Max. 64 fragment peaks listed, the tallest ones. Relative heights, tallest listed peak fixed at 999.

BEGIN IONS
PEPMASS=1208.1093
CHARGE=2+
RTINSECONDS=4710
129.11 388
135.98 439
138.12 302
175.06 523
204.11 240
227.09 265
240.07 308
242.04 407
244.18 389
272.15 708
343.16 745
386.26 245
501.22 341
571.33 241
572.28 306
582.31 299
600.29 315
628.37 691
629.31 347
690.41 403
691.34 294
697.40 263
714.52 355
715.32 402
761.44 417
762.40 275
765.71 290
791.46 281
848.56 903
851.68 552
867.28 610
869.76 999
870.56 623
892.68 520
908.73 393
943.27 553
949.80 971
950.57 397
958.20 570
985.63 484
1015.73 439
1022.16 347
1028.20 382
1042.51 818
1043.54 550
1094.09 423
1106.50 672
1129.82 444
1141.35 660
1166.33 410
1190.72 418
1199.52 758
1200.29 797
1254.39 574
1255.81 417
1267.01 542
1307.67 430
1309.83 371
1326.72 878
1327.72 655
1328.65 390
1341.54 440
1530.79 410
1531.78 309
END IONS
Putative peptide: GSLQDVDVAGFGNLGHSASFLAPR
Probability correct: 0.99
Formula: C106H163N31O34
Precursor mass error: +2.6 ppm
Matched intensity: 38%
Backbone bonds with an ion: 14 of 23
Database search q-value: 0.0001
Protein: Pleckstrin homology-like domain family B member 2 (Phldb2, Q8K1N2)
Location: 509-532
Neutral mass: 2414.204 Da
Order not fixed by the main ion series: G1-Q4, V8-A9, G10-F11, G12-L14, S19-L21
Peak annotations:
* 175.06 = y1
* 240.07 = b3-H2O
* 272.15 = y2
* 343.16 = y3
* 386.26 = b4
* 501.22 = b5
* 582.31 = b6-H2O
* 600.29 = b6
* 690.41 = y6
* 697.40 = b7-H2O
* 715.32 = b7
* 761.44 = y7
* 765.71 = y15²⁺
* 848.56 = y8
* 908.73 = y18²⁺
* 958.20 = y19²⁺
* 985.63 = y9
* 1015.73 = y20²⁺
* 1042.51 = y10
* 1043.54 = y10 iso1
* 1326.72 = y13
* 1327.72 = y13 iso1
* 1530.79 = y15
* 1531.78 = y15 iso1

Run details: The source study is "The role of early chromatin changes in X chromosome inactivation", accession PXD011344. This sample is of Mus musculus origin. Sample details: strain: TX1072 female embryonic stem cell line or derived clone; material: embryonic stem cell nuclear extract; extract: anti-FLAG immunoprecipitation, on-bead digest. enzyme=trypsin. Acquired on Orbitrap Fusion with HCD. Low-resolution MS/MS; allow 0.5 m/z on fragment masses.